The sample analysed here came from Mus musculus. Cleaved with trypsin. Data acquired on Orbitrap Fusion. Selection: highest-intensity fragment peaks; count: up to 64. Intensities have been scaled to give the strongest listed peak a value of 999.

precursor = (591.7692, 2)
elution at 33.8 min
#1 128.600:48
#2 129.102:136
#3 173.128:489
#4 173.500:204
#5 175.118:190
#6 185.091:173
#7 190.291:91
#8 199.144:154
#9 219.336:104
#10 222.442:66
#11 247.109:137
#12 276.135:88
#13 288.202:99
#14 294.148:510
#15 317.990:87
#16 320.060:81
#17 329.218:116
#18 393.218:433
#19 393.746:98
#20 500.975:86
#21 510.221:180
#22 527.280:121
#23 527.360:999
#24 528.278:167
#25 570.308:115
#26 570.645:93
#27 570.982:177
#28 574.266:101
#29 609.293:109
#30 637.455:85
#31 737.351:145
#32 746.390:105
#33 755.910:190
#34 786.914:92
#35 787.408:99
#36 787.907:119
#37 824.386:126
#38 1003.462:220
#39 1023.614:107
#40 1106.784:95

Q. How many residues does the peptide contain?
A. Length: 11 residues.

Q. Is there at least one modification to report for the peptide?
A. Yes. Mods: acetylation on the N-terminus and oxidation on M10.

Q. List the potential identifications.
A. {"(+42.01)-AASSSQVSEM(+15.99)K": "99%"}

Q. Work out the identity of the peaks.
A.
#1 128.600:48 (?)
#2 129.102:136 (y1-H2O)
#3 173.128:489 (?)
#4 173.500:204 (?)
#5 175.118:190 (?)
#6 185.091:173 (b2)
#7 190.291:91 (?)
#8 199.144:154 (?)
#9 219.336:104 (?)
#10 222.442:66 (?)
#11 247.109:137 (?)
#12 276.135:88 (y2-H2O)
#13 288.202:99 (?)
#14 294.148:510 (y2)
#15 317.990:87 (?)
#16 320.060:81 (?)
#17 329.218:116 (?)
#18 393.218:433 (?)
#19 393.746:98 (?)
#20 500.975:86 (?)
#21 510.221:180 (y4)
#22 527.280:121 (?)
#23 527.360:999 (?)
#24 528.278:167 (?)
#25 570.308:115 (?)
#26 570.645:93 (?)
#27 570.982:177 (?)
#28 574.266:101 (?)
#29 609.293:109 (y5)
#30 637.455:85 (?)
#31 737.351:145 (y6)
#32 746.390:105 (?)
#33 755.910:190 (?)
#34 786.914:92 (?)
#35 787.408:99 (?)
#36 787.907:119 (?)
#37 824.386:126 (y7)
#38 1003.462:220 (?)
#39 1023.614:107 (?)
#40 1106.784:95 (?)

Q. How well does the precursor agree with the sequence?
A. Computed m/z 591.7690, giving +0.4 ppm error.

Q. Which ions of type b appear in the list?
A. b2.